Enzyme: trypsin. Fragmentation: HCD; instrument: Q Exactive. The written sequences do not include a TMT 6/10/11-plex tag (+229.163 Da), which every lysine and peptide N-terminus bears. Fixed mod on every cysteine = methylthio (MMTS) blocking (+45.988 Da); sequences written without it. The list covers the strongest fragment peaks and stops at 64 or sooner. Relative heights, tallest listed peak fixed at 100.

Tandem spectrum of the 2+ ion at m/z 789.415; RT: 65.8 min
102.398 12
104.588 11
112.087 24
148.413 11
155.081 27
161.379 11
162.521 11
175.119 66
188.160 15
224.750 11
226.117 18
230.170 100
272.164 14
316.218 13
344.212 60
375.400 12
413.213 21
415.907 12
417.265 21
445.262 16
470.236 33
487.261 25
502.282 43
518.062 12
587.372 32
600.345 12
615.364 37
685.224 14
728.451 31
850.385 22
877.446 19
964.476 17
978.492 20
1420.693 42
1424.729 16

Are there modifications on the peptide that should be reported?
None.

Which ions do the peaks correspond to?
y1 +R: 175.119
y5: 487.261
y6 +I: 600.345
y8 +CT: 850.385
b1 +N: 344.212
b2 +T: 445.262
b3 +G: 502.282
b4 +I: 615.364
b5 +I: 728.451
b6 +C: 877.446
b7 +T: 978.492
y4-NH3: 413.213
y5-NH3: 470.236
a1: 316.218
a2: 417.265
a4: 587.372
internal GP: 155.081
internal GPA: 226.117
imm R-NH3: 112.087
intact tag: 230.170

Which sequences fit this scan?
NTGIICTIGPASR (strong)

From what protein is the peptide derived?
Pyruvate kinase PKM (PKM, P11974), residues 44 to 56 (not unique: other genes encoding it, 5).

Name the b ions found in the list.
b1, b2, b3, b4, b5, b6 and b7.